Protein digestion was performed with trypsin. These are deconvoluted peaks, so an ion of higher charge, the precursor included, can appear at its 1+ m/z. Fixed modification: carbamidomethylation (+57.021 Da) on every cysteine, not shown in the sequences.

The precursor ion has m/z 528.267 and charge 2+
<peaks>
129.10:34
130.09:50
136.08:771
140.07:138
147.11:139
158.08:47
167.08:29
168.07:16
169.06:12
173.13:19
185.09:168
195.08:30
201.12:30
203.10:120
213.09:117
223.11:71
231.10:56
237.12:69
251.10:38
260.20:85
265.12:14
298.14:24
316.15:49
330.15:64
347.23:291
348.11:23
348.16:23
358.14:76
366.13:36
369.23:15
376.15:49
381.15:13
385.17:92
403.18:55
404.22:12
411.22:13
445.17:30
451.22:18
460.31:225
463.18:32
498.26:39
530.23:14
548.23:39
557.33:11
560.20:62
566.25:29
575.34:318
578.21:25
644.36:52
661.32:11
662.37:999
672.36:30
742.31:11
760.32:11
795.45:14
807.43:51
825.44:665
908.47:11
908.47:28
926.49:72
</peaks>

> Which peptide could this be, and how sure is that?
1. ETYSDISIK, secure

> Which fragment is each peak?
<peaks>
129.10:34 [y1-H2O]
130.09:50 [y1-NH3]
136.08:771 [imm. Y]
140.07:138 [?]
147.11:139 [y1]
158.08:47 [?]
167.08:29 [?]
168.07:16 [?]
169.06:12 [?]
173.13:19 [int IS-CO]
185.09:168 [?]
195.08:30 [?]
201.12:30 [int IS]
203.10:120 [a2]
213.09:117 [b2-H2O]
223.11:71 [int YS-CO]
231.10:56 [b2]
237.12:69 [int TY-CO]
251.10:38 [int YS]
260.20:85 [y2]
265.12:14 [int TY]
298.14:24 [int SDI-H2O]
316.15:49 [int SDI]
330.15:64 [?]
347.23:291 [y3]
348.11:23 [?]
348.16:23 [?]
358.14:76 [?]
366.13:36 [int YSD]
369.23:15 [?]
376.15:49 [b3-H2O]
381.15:13 [?]
385.17:92 [?]
403.18:55 [int SDIS]
404.22:12 [y7-H2O^2+]
411.22:13 [?]
445.17:30 [?]
451.22:18 [?]
460.31:225 [y4]
463.18:32 [b4-H2O]
498.26:39 [?]
530.23:14 [?]
548.23:39 [?]
557.33:11 [y5-H2O]
560.20:62 [?]
566.25:29 [?]
575.34:318 [y5]
578.21:25 [b5-H2O]
644.36:52 [y6-H2O]
661.32:11 [?]
662.37:999 [y6]
672.36:30 [?]
742.31:11 [?]
760.32:11 [?]
795.45:14 [?]
807.43:51 [y7-H2O]
825.44:665 [y7]
908.47:11 [?]
908.47:28 [y8-H2O]
926.49:72 [y8]
</peaks>

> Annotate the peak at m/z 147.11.
Ion: y1. m/z: 147.11. Corresponds to the last residue (K), charge 1+.

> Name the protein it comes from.
Rabankyrin-5 isoform X1 (LOC113502827, A0A7E5WJ48, Trichoplusia ni), residues 68 to 76.

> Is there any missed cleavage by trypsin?
Count: 0.